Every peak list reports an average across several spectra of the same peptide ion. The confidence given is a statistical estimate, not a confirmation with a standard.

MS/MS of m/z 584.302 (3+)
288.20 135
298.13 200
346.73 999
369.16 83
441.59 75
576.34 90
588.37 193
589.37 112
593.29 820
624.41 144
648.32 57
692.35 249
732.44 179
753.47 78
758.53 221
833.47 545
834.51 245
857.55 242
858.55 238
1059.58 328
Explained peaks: b5-H2O++ = 288.20, b2 = 298.13, b6++ = 346.73, b3 = 369.16, b5 = 593.29, y11++ = 648.32, b6 = 692.35, y6 = 732.44, y7 = 833.47, y7 iso1 = 834.51, y9 = 1059.58
Match: HC(cam)ASHVLITDTQLQK (confidence 99%)
Mods: carbamidomethylation on C2; Matched intensity: 73%

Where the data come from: Taxon: Zea mays. Fragmentation method: HCD. Fragment tolerance: 0.5 m/z.